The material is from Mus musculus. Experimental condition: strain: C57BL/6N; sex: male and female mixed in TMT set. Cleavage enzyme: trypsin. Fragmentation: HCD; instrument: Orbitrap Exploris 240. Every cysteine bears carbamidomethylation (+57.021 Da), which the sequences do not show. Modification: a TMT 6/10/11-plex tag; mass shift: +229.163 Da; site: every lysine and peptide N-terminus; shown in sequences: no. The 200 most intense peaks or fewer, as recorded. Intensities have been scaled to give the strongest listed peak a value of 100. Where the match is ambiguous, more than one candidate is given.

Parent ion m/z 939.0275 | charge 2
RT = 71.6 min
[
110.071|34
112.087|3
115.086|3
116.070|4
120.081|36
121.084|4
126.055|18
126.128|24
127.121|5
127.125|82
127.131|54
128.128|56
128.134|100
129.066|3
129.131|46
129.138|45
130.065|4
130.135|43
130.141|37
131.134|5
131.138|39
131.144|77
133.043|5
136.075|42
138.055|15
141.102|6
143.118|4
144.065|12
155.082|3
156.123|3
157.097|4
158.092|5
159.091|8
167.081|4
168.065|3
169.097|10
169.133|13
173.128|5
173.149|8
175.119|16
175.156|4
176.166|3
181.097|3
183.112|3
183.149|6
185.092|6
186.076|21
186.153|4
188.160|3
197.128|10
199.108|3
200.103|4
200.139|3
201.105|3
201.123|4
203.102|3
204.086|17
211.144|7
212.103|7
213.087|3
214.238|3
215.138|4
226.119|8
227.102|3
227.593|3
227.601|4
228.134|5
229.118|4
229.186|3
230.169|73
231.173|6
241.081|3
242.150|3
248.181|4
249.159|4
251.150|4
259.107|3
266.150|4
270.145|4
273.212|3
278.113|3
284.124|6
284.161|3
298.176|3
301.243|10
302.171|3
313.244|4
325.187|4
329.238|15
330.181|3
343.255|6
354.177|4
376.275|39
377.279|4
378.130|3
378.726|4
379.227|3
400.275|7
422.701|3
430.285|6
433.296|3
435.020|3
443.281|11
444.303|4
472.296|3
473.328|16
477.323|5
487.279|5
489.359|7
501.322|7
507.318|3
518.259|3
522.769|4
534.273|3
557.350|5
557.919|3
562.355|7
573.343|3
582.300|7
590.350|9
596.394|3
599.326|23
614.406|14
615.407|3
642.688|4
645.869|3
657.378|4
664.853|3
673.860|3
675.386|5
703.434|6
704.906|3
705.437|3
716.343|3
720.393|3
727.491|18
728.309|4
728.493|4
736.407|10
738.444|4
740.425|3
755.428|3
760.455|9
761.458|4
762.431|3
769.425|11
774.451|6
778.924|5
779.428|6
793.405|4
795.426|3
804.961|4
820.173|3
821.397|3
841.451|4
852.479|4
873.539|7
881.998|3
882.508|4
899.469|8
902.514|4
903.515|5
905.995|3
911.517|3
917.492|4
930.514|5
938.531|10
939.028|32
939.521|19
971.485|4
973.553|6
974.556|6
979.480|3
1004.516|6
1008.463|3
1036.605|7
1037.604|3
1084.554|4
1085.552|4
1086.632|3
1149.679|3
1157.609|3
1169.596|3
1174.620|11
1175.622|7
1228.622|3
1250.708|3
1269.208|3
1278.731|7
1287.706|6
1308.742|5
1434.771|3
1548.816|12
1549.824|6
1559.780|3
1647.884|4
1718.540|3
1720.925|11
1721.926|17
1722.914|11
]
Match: VNFLGLYLEPQQAR, 0.99
Monoisotopic mass: 1876.0410 Da | Error: -0.3 ppm | Explained intensity: 56% | Source protein: Angiotensin-converting enzyme (Ace, P09470) | Measured neutral mass: 1876.040 Da | Order not shown by the fragments: P10-A13
Ions assigned: 112.087 -> imm. R-NH3, 120.081 -> imm. F, 121.084 -> imm. F isotope, 126.128 -> reporter ion, 127.121 -> reporter ion, 127.125 -> reporter ion, 127.131 -> reporter ion, 128.128 -> reporter ion, 128.134 -> reporter ion, 129.131 -> reporter ion, 129.138 -> reporter ion, 130.135 -> reporter ion, 130.141 -> reporter ion, 131.134 -> reporter ion, 131.138 -> reporter ion, 131.144 -> reporter ion, 136.075 -> imm. Y, 158.092 -> y1-NH3+, 175.119 -> y1+, 230.169 -> cleaved tag, 231.173 -> cleaved tag isotope, 301.243 -> a1+, 329.238 -> b1+, 354.177 -> PQQ internal, 443.281 -> b2+, 562.355 -> a3+, 582.300 -> y5-NH3+, 590.350 -> b3+, 599.326 -> y5+, 703.434 -> b4+, 760.455 -> b5+, 761.458 -> b5+ isotope, 841.451 -> y7+, 873.539 -> b6+, 930.514 -> parent-NH3++, 939.028 -> parent++, 939.521 -> parent++ isotope, 1004.516 -> y8+, 1036.605 -> b7+, 1037.604 -> b7+ isotope, 1149.679 -> b8+, 1174.620 -> y10+, 1175.622 -> y10+ isotope, 1278.731 -> b9+, 1287.706 -> y11+, 1434.771 -> y12+, 1548.816 -> y13+, 1549.824 -> y13+ isotope